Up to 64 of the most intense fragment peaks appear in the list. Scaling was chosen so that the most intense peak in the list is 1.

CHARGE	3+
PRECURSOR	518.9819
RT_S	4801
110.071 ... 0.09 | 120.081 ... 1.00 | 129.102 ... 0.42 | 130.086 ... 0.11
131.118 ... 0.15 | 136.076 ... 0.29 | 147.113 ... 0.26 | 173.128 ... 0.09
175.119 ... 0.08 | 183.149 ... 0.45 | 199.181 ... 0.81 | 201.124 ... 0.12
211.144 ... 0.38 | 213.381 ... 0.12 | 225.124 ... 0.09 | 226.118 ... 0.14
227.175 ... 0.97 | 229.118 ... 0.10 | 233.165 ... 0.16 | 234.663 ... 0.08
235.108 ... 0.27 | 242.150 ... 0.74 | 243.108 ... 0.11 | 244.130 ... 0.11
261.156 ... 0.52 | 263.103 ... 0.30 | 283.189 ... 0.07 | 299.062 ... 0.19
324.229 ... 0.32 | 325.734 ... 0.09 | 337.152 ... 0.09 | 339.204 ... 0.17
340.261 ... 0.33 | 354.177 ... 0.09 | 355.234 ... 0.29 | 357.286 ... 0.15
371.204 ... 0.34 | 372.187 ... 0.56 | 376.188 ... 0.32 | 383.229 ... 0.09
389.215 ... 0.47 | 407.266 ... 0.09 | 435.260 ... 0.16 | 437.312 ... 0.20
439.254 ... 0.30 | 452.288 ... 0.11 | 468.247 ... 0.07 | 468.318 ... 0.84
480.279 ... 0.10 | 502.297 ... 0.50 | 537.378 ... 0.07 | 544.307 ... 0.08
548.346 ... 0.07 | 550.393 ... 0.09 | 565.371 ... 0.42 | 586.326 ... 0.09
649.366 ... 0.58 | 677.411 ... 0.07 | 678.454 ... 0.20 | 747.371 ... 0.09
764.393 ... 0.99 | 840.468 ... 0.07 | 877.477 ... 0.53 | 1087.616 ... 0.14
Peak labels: imm(F) at 120.081; y6 at 764.393; b2 at 227.175; b4 at 468.318; a2 at 199.181; internal LQ at 242.150; y5 at 649.366; y3-NH3 at 372.187; y7 at 877.477; y2 at 261.156; y4 at 502.297; y3 at 389.215; internal PL-CO at 183.149; y1-H2O at 129.102; b5 at 565.371; internal PL at 211.144; y3-H2O at 371.204; b3 at 340.261; internal PLI at 324.229; internal IDF at 376.188; internal DF at 263.103; internal PLID at 439.254; internal ILQ at 355.234; internal DF-CO at 235.108; y1 at 147.113; b6 at 678.454; internal LQP at 339.204; internal QP at 226.118; y9 at 1087.616; internal ID-CO at 201.124; internal QN at 243.108; y1-NH3 at 130.086; y2-NH3 at 244.130; internal ILQP at 452.288; internal ID at 229.118; internal PLIDF at 586.326; y6-NH3 at 747.371; y9++ at 544.307; a5 at 537.378; b5-NH3 at 548.346
Candidate: IILQPLIDFIQNK (confidence 0.99)
PTMs: none; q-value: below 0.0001; Observed mass: 1553.924 Da; Residues whose order the peaks leave open: none

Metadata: Species sampled: Maribacter sp. MAR_2009_72. Recorded for this sample: strain: MAR_2009_72 (DSM 29384); material: cells; medium: HaHa_100V with 0.3 g/L casamino acids; treatment: galactose; dose: 2 g/L; time: harvest at OD600 0.25. The proteins were cleaved with trypsin. Data were collected with HCD fragmentation on Q Exactive HF.